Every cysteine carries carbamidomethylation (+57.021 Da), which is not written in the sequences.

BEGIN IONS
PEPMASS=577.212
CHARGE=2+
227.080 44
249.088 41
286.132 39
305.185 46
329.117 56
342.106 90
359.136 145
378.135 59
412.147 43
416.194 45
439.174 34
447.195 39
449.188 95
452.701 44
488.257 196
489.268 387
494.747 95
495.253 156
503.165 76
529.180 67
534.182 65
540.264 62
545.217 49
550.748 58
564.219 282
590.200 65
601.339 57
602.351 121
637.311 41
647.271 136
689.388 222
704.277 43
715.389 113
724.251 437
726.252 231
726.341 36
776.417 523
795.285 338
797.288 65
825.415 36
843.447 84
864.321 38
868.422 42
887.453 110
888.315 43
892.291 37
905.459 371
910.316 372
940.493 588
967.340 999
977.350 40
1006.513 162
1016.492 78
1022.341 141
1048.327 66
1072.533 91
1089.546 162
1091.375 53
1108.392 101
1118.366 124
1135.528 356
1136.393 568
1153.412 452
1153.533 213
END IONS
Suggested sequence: WGDACDNCR (99%)
Modifications: only the fixed ones; Molecular formula: C44H64N16O17S2; Theoretical neutral mass: 1152.4077 Da; Share of listed intensity explained: 32%; Cleavages seen: 6 of 8; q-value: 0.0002; Protein: Cartilage oligomeric matrix protein (COMP, P49747); Location: 344-352; Taxon: Homo sapiens; Residues whose order the peaks leave open: N7-R9
Fragment annotation:
- b3+, 359.136
- y3+, 449.188
- y4+, 564.219
- b5+, 590.200
- y5+, 724.251
- y6+, 795.285
- y7-H2O+, 892.291
- y7+, 910.316
- y8+, 967.340
- p+, 1153.412

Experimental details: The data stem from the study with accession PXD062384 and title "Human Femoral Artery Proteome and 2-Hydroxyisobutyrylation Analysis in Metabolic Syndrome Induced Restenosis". Species of origin: Homo sapiens. Enzyme used for proteolysis: trypsin. Mass spectrometer used: timsTOF Pro. Peaks come from MaxQuant's processed lists, in which most multiply charged fragments are given as 1+.